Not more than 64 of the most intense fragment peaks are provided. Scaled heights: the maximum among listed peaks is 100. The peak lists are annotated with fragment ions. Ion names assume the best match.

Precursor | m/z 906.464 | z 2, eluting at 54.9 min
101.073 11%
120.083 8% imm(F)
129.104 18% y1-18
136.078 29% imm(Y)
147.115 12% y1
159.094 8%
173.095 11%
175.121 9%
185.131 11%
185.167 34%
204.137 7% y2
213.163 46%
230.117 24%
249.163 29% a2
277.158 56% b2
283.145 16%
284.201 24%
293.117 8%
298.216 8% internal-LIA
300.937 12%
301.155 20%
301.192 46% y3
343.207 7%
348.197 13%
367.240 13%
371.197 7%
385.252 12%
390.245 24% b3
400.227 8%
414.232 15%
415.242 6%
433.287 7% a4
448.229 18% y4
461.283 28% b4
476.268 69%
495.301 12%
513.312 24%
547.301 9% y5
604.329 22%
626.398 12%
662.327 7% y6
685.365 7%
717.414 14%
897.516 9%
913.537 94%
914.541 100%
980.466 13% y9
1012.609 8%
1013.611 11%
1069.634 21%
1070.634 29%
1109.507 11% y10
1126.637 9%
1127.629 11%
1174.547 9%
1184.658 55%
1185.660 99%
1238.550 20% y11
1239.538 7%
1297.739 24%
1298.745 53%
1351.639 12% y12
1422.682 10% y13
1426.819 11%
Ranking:
- YLIAIEEGNFDVM(+15.99)PGK, probability 99%
Elemental formula: C82H126N18O26S
Calculated mass: 1810.8811 Da
Intensity explained: 27%
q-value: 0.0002
Order taken from the database: Y1-L2, G8-F10

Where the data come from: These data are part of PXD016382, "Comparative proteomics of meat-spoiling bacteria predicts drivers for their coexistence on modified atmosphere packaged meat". Conditions of this sample: material: bacterial cells; medium: meat simulation medium; time: exponential growth phase. Protein digestion was performed with trypsin. Data were collected with HCD fragmentation on Q Exactive HF-X.